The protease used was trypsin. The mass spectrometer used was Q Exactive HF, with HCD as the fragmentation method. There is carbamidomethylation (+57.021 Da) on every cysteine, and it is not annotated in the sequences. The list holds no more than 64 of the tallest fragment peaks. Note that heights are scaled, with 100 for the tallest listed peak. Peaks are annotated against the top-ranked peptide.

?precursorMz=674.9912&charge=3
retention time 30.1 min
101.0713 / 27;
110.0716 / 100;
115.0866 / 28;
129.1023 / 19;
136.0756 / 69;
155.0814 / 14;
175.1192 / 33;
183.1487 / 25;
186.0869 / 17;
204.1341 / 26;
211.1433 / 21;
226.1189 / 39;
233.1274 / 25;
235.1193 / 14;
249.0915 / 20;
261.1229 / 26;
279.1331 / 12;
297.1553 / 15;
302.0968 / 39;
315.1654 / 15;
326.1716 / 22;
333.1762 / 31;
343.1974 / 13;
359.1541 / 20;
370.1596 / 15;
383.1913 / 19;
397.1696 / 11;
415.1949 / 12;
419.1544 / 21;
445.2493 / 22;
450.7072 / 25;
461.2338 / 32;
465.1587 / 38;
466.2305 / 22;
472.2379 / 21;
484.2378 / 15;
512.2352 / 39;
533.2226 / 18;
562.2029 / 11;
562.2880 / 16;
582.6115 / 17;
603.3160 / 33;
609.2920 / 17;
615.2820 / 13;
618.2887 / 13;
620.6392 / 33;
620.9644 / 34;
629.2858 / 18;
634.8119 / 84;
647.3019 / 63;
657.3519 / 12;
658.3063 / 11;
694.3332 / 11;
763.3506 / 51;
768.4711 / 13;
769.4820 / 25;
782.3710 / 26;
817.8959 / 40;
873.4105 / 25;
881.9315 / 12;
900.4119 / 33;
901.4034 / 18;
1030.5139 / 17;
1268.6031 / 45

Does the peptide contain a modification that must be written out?
The answer is no.

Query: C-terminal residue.
Arginine, symbol R.

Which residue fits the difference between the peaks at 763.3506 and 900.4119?
gap=137.0613; residue=histidine (H); residue mass=137.0589

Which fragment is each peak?
175.1192: y1+ +R; 445.2493: y5+; 603.3160: y7+ +SA; 763.3506: y8+ +C; 900.4119: y9+ +H; 450.7072: y9++; 1268.6031: y13+; 634.8119: y13++; 782.3710: y16++ +ASH; 817.8959: y17++ +A; 881.9315: y18++ +Q; 620.6392: y19+++ +P; 261.1229: b2+ +YP; 618.2887: b6+; 562.2880: b11++; 694.3332: y14-H2O++; 873.4105: y18-NH3++; 233.1274: a2+; 155.0814: int PG; 186.0869: int AGG; 226.1189: int PQ; 235.1193: int HP; 297.1553: int PQA; 101.0713: Q immonium; 110.0716: H immonium; 136.0756: Y immonium

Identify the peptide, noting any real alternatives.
{"YPQAASHPGTIHCSAGGVGR": "very strong"}